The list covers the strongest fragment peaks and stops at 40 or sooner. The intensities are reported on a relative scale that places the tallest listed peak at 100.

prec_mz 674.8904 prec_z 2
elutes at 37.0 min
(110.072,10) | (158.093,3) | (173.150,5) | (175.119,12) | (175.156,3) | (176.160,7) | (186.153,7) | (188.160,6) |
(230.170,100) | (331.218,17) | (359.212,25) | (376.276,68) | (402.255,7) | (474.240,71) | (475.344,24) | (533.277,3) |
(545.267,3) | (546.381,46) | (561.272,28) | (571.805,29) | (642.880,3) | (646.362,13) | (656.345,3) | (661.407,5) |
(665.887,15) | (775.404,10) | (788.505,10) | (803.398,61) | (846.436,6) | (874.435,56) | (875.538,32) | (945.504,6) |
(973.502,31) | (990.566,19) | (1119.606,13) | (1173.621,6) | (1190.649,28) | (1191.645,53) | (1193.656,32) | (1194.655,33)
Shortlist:
1. (+229.16)-EDSLEAVK(+229.16): 99%
Modifications: a TMT 6/10/11-plex tag on the N-terminus and a TMT 6/10/11-plex tag on K8
Theoretical neutral mass: 1347.7651 Da
Backbone bonds with an ion: 6 of 7
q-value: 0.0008
Neutral mass: 1347.766 Da
Order not shown by the fragments: L4-E5
Annotation: 230.170 cleaved tag | 331.218 a1+ | 359.212 b1+ | 376.276 y1+ | 474.240 b2+ | 475.344 y2+ | 533.277 a3+ | 546.381 y3+ | 561.272 b3+ | 656.345 b4-H2O+ | 665.887 precursor-H2O++ | 775.404 a5+ | 788.505 y5+ | 803.398 b5+ | 846.436 a6+ | 874.435 b6+ | 875.538 y6+ | 945.504 a7+ | 973.502 b7+ | 990.566 y7+

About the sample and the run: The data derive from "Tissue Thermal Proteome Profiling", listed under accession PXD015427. Organism of origin: Rattus norvegicus. Thermal proteome profiling is applied to tissues from animals dosed with the histone deacetylase inhibitor panobinostat, and to whole blood, to map proteome-wide thermal stability and organ-specific target and off-target engagement. Samples heated across a temperature range are multiplexed with TMT10 labels, so each run holds several temperature points. Digest: trypsin. Tandem mass spectra were obtained on Q Exactive by means of HCD fragmentation.